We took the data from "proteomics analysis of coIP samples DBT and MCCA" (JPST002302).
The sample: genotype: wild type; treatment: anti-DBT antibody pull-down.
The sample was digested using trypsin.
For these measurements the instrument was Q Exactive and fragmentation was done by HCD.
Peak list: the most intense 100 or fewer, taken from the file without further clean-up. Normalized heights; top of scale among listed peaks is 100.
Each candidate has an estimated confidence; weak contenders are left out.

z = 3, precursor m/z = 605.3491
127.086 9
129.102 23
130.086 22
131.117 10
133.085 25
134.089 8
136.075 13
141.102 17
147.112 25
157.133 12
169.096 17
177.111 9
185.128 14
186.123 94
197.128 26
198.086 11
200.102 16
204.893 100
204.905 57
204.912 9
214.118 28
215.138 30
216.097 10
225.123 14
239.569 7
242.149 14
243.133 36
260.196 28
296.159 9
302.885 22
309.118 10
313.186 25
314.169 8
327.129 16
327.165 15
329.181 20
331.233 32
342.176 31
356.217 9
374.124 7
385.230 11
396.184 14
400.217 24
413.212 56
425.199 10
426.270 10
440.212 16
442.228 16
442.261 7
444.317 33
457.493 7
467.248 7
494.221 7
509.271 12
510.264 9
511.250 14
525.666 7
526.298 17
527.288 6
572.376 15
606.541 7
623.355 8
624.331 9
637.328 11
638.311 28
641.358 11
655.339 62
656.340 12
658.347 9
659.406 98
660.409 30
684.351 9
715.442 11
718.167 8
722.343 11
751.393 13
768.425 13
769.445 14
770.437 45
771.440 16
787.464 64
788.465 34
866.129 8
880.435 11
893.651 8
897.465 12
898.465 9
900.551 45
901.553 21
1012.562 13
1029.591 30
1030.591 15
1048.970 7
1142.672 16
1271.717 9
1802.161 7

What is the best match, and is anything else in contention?
TVQTLEIELQSQLALK
How sure: fairly confident
Could also be: n/a

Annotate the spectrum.
129.102 y1-H2O; 130.086 y1-NH3; 147.112 y1; 260.196 y2; 313.186 int(QLA); 329.181 b3; 331.233 y3; 356.217 int(LEI); 385.230 y7-H2O^2+; 400.217 int(SQLA); 426.270 int(QLAL); 442.261 y8-NH3^2+; 444.317 y4; 572.376 y5; 659.406 y6; 660.409 y6 isotope; 770.437 y7-NH3; 771.440 y7-NH3 isotope; 787.464 y7; 788.465 y7 isotope; 900.551 y8; 901.553 y8 isotope; 1012.562 y9-NH3; 1029.591 y9; 1030.591 y9 isotope; 1142.672 y10; 1271.717 y11